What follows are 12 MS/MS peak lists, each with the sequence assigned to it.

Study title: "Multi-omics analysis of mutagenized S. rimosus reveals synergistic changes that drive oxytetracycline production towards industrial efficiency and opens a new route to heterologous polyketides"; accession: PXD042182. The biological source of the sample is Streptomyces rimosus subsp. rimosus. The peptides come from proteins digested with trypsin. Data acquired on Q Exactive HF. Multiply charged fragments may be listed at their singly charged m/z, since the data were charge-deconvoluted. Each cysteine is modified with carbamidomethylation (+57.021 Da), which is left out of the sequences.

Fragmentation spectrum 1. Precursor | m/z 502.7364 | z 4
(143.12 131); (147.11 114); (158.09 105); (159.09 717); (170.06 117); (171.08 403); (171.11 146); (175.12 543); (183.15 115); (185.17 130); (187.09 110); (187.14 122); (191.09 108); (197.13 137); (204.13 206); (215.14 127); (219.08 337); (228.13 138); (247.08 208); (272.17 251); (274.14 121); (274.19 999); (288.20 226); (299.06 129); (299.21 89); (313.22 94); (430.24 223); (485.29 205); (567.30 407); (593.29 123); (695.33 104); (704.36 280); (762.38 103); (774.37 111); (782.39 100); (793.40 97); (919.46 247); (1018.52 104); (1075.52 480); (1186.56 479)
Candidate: DMITSAWQGWQHHRPSA - confident, 99%
Chemical formula: C88H126N28O25S; Calculated monoisotopic mass: 2006.9170 Da; Precursor mass error: -0.2 ppm; Share of listed intensity explained: 40%; From protein: UDP-glucose 4-epimerase (galE3, A0ABY3Z6Q0)
Assignments: 159.09 imm. W; 219.08 a2; 247.08 b2; 274.14 y3; 430.24 y4; 567.30 y5; 593.29 y10-H2O++; 695.33 y11++; 704.36 y6; 774.37 y13++; 1075.52 y9; 1186.56 y10-NH3

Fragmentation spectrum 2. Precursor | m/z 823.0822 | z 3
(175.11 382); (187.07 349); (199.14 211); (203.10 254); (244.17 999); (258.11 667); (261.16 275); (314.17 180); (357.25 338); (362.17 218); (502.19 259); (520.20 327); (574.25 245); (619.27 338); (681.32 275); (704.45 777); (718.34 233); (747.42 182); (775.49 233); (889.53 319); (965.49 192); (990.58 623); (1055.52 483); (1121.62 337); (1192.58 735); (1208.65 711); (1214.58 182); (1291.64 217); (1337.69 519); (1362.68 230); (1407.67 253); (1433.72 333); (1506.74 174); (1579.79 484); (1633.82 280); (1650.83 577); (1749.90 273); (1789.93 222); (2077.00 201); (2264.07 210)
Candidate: AGEFDVVVAGGQESMTNAPHLLPK - confident, 99%
Chemical formula: C108H171N29O35S; Calculated monoisotopic mass: 2466.2213 Da; Precursor mass error: +1.4 ppm; Share of listed intensity explained: 63%; From protein: Probable acetyl-CoA acetyltransferase (SRIMR7_12435, A0ABY3Z019)
Assignments: 187.07 GE internal; 199.14 VV internal; 244.17 y2; 258.11 b3; 314.17 DVV internal; 357.25 y3; 362.17 FDV internal; 502.19 b5-H2O; 520.20 b5; 619.27 b6; 704.45 y6; 718.34 b7; 775.49 y7; 889.53 y8; 990.58 y9; 1121.62 y10; 1208.65 y11; 1337.69 y12; 1579.79 y15; 1650.83 y16; 1749.90 y17

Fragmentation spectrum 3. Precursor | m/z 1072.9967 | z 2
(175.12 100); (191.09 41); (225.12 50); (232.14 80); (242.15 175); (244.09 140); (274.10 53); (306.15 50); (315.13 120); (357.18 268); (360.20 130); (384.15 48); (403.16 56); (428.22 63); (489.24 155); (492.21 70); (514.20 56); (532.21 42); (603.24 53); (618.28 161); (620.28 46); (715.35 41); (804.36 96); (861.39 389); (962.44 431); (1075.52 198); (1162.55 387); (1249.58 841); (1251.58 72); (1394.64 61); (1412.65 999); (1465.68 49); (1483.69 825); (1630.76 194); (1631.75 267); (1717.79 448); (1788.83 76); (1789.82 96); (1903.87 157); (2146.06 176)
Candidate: IQDASFAYSSLTGWEEQGR - confident, 99%
Chemical formula: C94H137N25O33; Calculated monoisotopic mass: 2143.9811 Da; Precursor mass error: -1.0 ppm; Share of listed intensity explained: 90%; From protein: Histidinol-phosphatase (hisN2, A0ABY3YYN4)
Assignments: 175.12 y1; 225.12 b2-NH3; 232.14 y2; 242.15 b2; 244.09 QD internal; 274.10 DAS internal; 306.15 ASF internal; 315.13 QDA internal; 357.18 b3; 360.20 y3; 428.22 b4; 489.24 y4; 618.28 y5; 715.35 b7-H2O; 804.36 y6; 861.39 y7; 962.44 y8; 1075.52 y9; 1162.55 y10; 1249.58 y11; 1394.64 y12-H2O; 1412.65 y12; 1465.68 y13-H2O; 1483.69 y13; 1630.76 y14; 1631.75 y14 iso1; 1717.79 y15; 1788.83 y16; 1903.87 y17

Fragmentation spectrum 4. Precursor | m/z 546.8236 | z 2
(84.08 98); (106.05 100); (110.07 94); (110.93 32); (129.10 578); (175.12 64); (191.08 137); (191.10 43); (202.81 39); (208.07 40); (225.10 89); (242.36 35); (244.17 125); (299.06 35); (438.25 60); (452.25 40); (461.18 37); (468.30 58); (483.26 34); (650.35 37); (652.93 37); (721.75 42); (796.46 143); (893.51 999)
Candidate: AKPPKEPTPK - probable, 90%
Chemical formula: C50H85N13O14; Calculated monoisotopic mass: 1091.6339 Da; Precursor mass error: -1.1 ppm; Share of listed intensity explained: 69%; From protein: V8-like Glu-specific endopeptidase (SRIMR7_10225, A0ABY3YWU0)
Assignments: 84.08 imm. K-NH3; 129.10 y1-H2O; 244.17 y2; 438.25 y8-H2O++; 452.25 PPKE internal; 650.35 PPKEPT internal; 796.46 y7; 893.51 y8

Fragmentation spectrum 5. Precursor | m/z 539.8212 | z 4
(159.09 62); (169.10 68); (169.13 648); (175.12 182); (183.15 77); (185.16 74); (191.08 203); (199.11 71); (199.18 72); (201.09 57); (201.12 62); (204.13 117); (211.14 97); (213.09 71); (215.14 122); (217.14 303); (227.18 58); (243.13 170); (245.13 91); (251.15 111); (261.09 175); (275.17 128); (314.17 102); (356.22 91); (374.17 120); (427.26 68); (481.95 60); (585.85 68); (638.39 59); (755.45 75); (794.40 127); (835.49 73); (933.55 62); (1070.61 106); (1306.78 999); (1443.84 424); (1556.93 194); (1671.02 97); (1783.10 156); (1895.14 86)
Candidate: LMELLLHPERPLQIVVAGK - probable, 90%
Chemical formula: C99H170N26O25S; Calculated monoisotopic mass: 2155.2551 Da; Precursor mass error: +0.3 ppm; Share of listed intensity explained: 60%; From protein: glycogen phosphorylase (malP, A0ABY3YXX4)
Assignments: 183.15 PL-CO internal; 199.18 LL-CO internal; 204.13 y2; 211.14 PL internal; 215.14 EL-CO internal; 217.14 a2; 227.18 LL internal; 243.13 EL internal; 245.13 b2; 251.15 LH internal; 261.09 ME internal; 275.17 y3; 356.22 ELL internal; 374.17 b3; 481.95 y13+++; 1306.78 y12; 1443.84 y13; 1556.93 y14; 1783.10 y16

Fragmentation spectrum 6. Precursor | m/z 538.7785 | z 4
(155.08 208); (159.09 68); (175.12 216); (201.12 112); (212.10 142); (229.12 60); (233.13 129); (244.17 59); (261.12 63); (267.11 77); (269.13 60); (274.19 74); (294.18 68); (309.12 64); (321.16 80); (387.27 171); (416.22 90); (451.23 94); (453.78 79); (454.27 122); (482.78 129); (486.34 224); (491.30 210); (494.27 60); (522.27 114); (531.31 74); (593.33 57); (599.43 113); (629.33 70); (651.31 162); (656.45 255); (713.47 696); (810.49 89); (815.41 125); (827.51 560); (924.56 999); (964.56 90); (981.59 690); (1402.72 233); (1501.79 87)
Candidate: HELAAEVGQRPNWAVEAFK - probable, 90%
Chemical formula: C97H146N28O28; Calculated monoisotopic mass: 2151.0861 Da; Precursor mass error: -0.6 ppm; Share of listed intensity explained: 14%; From protein: carbonic anhydrase (mtcA1, A0ABY3Z9C0)
Assignments: 159.09 imm. W; 267.11 b2; 294.18 y2; 451.23 b4; 522.27 b5; 593.33 y5; 651.31 b6; 1402.72 y12; 1501.79 y13

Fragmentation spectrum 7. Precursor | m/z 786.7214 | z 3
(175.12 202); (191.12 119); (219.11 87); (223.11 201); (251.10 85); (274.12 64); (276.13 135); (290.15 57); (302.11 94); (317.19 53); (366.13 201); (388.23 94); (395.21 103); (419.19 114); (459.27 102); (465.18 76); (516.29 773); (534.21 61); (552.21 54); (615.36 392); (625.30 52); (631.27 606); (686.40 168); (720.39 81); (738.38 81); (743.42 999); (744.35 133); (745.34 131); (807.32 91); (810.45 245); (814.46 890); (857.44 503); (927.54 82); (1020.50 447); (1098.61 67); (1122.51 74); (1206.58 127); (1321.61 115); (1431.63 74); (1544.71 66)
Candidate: AFGFTTLSCSSTGNLAGAVGAAAAR - confident, 99%
Chemical formula: C100H160N30O34S; Calculated monoisotopic mass: 2357.1434 Da; Precursor mass error: -0.4 ppm; Share of listed intensity explained: 55%; From protein: Threonine synthase (thrC3, A0ABY3Z0Q9)
Assignments: 175.12 y1; 191.12 a2; 219.11 b2; 276.13 b3; 317.19 y3; 388.23 y4; 459.27 y5; 516.29 y6; 615.36 y7; 625.30 b6; 686.40 y8; 738.38 b7; 743.42 y9; 814.46 y10; 927.54 y11; 1098.61 y13; 1431.63 b14; 1544.71 b15

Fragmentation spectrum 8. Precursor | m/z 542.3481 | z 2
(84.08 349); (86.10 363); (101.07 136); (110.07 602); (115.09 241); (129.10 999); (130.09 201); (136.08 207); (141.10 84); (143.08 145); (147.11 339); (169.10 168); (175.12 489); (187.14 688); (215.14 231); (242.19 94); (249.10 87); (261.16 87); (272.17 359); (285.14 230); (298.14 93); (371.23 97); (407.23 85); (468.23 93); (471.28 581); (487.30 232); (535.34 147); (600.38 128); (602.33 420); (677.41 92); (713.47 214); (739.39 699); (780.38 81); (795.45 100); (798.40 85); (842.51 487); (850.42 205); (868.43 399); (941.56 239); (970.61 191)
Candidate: LKELKPSLR - confident, 99%
Chemical formula: C49H90N14O13; Calculated monoisotopic mass: 1082.6812 Da; Precursor mass error: +0.4 ppm; Share of listed intensity explained: 22%; From protein: Transcription antitermination protein NusB (nusB, A0ABY3ZAQ4)
Assignments: 84.08 imm. K-NH3; 86.10 imm. L/I; 175.12 y1; 242.19 b2; 371.23 b3; 600.38 y5; 713.47 y6; 842.51 y7; 970.61 y8

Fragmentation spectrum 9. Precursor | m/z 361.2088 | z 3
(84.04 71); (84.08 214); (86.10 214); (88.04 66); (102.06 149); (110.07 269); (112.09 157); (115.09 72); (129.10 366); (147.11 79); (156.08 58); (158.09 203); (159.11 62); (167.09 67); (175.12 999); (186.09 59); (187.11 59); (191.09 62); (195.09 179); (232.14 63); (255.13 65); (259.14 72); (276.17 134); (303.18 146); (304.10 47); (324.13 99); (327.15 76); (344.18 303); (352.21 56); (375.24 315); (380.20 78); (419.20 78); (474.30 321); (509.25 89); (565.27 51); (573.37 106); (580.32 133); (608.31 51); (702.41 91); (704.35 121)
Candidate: GKGHEVVVTR - confident, 98%
Chemical formula: C46H80N16O14; Calculated monoisotopic mass: 1080.6040 Da; Precursor mass error: +0.5 ppm; Share of listed intensity explained: 66%; From protein: Thymidylate kinase (tmk1, A0ABY3Z2K3)
Assignments: 84.04 imm. E-H2O; 84.08 imm. K-NH3; 102.06 imm. E; 110.07 imm. H; 112.09 imm. R-NH3; 158.09 y1-NH3; 167.09 GH-CO internal; 175.12 y1; 195.09 GH internal; 255.13 b5++; 259.14 y2-NH3; 276.17 y2; 324.13 GHE internal; 352.21 a4; 375.24 y3; 380.20 b4; 474.30 y4; 509.25 b5; 573.37 y5; 580.32 a6; 608.31 b6; 702.41 y6

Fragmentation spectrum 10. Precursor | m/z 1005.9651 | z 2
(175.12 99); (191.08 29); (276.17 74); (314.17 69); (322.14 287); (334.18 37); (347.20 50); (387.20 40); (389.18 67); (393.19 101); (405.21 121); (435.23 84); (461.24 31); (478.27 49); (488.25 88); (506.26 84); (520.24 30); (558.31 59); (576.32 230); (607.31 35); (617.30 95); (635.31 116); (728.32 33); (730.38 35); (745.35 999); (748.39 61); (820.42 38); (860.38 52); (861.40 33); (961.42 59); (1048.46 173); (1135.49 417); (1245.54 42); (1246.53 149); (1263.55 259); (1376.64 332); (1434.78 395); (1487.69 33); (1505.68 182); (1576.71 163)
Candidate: TGYLAELQSSTDPQDETR - confident, 99%
Chemical formula: C83H131N23O35; Calculated monoisotopic mass: 2009.9178 Da; Precursor mass error: -1.1 ppm; Share of listed intensity explained: 80%; From protein: ATP-dependent DNA helicase (uvrD3, A0ABY3YZV3)
Assignments: 175.12 y1; 276.17 y2; 314.17 LAE internal; 322.14 b3; 334.18 GYL internal; 387.20 y3-H2O; 405.21 y3; 435.23 b4; 478.27 a5; 488.25 b5-H2O; 506.26 b5; 520.24 y4; 607.31 a6; 617.30 b6-H2O; 635.31 b6; 728.32 y6-NH3; 730.38 b7-H2O; 745.35 y6; 748.39 b7; 860.38 y7; 961.42 y8; 1048.46 y9; 1135.49 y10; 1245.54 y11-H2O; 1246.53 y11-NH3; 1263.55 y11; 1376.64 y12; 1505.68 y13; 1576.71 y14

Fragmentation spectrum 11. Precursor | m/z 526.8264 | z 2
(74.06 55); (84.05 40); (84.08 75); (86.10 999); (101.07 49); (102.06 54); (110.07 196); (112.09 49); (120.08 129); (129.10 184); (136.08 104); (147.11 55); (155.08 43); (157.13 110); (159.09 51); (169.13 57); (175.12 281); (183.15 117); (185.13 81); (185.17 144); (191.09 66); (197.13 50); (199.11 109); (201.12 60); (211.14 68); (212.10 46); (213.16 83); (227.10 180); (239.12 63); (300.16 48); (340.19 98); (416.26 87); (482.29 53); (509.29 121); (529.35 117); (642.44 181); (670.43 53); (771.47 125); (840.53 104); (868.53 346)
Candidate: ALPELLAVAR - confident, 99%
Chemical formula: C48H85N13O13; Calculated monoisotopic mass: 1051.6390 Da; Precursor mass error: -0.7 ppm; Share of listed intensity explained: 62%; From protein: Alanine--tRNA ligase (alaS1, A0ABY3Z1U4)
Assignments: 84.05 imm. E-H2O; 86.10 imm. L/I; 102.06 imm. E; 112.09 imm. R-NH3; 157.13 a2; 175.12 y1; 183.15 LP-CO internal; 185.13 b2; 199.11 PE-CO internal; 211.14 LP internal; 227.10 PE internal; 340.19 LPE internal; 416.26 y4; 529.35 y5; 642.44 y6; 771.47 y7; 868.53 y8

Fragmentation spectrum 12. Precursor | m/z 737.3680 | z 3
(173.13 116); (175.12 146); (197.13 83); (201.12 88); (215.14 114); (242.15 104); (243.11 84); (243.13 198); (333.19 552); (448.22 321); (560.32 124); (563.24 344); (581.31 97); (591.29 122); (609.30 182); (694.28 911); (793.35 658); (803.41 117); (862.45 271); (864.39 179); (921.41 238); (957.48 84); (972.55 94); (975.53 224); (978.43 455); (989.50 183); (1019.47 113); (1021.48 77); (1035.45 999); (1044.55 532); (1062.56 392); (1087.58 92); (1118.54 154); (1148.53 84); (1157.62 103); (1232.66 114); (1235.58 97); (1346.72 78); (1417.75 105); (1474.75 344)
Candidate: AAVETHPGVLSLGGGAVMDDGTR - confident, 99%
Chemical formula: C92H152N28O33S; Calculated monoisotopic mass: 2209.0797 Da; Precursor mass error: +1.1 ppm; Share of listed intensity explained: 81%; From protein: Shikimate kinase (aroK, A0ABY3ZAC2)
Assignments: 173.13 LS-CO internal; 175.12 y1; 201.12 LS internal; 242.15 b3; 243.11 GGGA internal; 333.19 y3; 448.22 y4; 563.24 y5; 581.31 a6; 591.29 b6-H2O; 609.30 b6; 694.28 y6; 793.35 y7; 862.45 b9; 864.39 y8; 921.41 y9; 975.53 b10; 978.43 y10; 1035.45 y11; 1044.55 b11-H2O; 1062.56 b11; 1148.53 y12; 1157.62 b12-H2O; 1232.66 b13; 1235.58 y13; 1346.72 b15; 1417.75 b16